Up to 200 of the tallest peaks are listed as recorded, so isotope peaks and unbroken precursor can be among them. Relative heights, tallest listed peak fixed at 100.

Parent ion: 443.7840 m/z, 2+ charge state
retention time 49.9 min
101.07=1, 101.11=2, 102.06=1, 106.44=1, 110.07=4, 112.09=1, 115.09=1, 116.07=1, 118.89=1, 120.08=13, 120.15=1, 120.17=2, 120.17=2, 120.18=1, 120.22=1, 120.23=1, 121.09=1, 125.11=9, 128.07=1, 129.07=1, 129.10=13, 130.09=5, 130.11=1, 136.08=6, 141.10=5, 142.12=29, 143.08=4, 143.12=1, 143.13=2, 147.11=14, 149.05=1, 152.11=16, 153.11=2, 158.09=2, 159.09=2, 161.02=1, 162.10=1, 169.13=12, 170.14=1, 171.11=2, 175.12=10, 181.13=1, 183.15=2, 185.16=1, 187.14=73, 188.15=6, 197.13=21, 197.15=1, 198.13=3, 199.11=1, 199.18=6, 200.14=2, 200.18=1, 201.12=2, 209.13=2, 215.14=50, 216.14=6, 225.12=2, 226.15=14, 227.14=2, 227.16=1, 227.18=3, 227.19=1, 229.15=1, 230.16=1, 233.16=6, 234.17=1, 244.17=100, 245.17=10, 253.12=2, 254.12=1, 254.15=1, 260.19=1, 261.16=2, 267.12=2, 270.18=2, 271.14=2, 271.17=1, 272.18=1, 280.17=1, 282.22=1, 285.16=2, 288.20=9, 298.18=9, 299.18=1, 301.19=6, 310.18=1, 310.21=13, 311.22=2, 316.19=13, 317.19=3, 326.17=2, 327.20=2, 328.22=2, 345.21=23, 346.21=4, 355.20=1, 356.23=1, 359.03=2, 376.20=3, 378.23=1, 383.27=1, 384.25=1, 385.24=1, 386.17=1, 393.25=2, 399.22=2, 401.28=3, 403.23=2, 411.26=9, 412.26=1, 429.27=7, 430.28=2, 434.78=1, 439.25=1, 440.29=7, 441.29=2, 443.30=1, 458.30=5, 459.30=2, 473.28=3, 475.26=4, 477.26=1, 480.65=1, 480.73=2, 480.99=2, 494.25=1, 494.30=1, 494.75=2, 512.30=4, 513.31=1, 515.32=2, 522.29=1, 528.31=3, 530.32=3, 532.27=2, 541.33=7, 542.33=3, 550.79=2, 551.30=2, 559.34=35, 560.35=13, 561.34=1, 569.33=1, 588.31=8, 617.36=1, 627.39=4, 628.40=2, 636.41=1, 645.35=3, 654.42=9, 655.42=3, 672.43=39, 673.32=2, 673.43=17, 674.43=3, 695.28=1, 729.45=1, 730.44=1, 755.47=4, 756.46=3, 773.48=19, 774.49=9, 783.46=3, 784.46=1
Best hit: LTLEVLAK (0.90)
Modifications: none; Formula: C41H75N9O12; Calculated monoisotopic mass: 885.5535 Da; Precursor error: -0.1 ppm; Intensity explained: 41%; Cleavages seen: 4 of 7; Precursor neutral mass: 885.553 Da
Marked peaks: 101.11 = imm K; 102.06 = imm E; 129.10 = y1-H2O; 130.09 = y1-NH3; 130.11 = y1-H2O iso1; 147.11 = y1; 187.14 = a2; 188.15 = a2 iso1; 197.13 = b2-H2O; 198.13 = b2-H2O iso1; 200.14 = y2-H2O; 201.12 = y2-NH3; 215.14 = b2; 216.14 = b2 iso1; 310.21 = b3-H2O; 311.22 = b3-H2O iso1; 328.22 = b3; 378.23 = y7-H2O(2+); 434.78 = precursor-H2O(2+); 439.25 = b4-H2O; 541.33 = y5-H2O; 542.33 = y5-H2O iso1; 559.34 = y5; 560.35 = y5 iso1; 654.42 = y6-H2O; 655.42 = y6-H2O iso1; 672.43 = y6; 673.43 = y6 iso1; 674.43 = y6 iso2; 755.47 = y7-H2O; 773.48 = y7

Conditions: The sample under study is from Drosophila melanogaster. The peptides come from proteins digested with trypsin. Acquisition details: instrument Q Exactive, fragmentation HCD.